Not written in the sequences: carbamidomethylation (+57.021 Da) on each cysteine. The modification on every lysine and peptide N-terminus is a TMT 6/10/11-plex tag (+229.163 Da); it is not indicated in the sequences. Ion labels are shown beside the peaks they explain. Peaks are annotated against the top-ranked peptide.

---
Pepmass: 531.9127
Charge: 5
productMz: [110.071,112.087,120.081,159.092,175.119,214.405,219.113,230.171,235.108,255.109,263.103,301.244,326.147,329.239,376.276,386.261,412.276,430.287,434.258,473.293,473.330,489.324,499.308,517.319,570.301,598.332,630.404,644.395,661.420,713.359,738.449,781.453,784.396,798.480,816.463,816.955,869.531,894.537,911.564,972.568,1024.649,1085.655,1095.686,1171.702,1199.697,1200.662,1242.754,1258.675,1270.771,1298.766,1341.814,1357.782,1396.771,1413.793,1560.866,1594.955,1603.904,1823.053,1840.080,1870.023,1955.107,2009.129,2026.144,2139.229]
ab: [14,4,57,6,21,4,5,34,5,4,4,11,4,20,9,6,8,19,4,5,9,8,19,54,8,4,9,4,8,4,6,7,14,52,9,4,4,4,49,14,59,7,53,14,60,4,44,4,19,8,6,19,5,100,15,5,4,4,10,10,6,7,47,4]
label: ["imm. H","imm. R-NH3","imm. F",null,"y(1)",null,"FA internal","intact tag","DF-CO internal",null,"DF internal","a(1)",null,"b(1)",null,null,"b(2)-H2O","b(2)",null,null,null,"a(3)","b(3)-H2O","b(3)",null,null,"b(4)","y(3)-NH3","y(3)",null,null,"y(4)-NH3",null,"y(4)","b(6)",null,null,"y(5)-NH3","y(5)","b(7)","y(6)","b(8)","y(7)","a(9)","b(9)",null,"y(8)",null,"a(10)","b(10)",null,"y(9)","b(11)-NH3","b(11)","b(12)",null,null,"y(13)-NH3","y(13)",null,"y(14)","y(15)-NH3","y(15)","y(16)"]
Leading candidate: VTSIADRLNVDFALIHKER
Estimated confidence: 0.99
Next best: none
Modified residues: only the fixed ones; Molecular formula: C113[13C]8H201N31[15N]2O33; Calculated mass: 2654.5274 Da; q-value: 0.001; Source protein: Ribose-phosphate pyrophosphokinase 1 (PRPS1, P60891); Residues: 178-196; Protein's organism: Homo sapiens; Observed mass: 2654.527 Da

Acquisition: Biological source: Homo sapiens. Recorded for this sample: strain: iPSC line with NKX2-1 GFP and SFTPC tdTomato reporters; material: iPSC-derived alveolar epithelial type 2 cells; genotype: doxycycline-inducible KRAS G12D in AAVS1; extract: whole proteome; tmt mix: doxycycline vs vehicle. The sample was digested using trypsin. The instrument was Q Exactive HF-X. These are deconvoluted peaks, so an ion of higher charge, the precursor included, can appear at its 1+ m/z.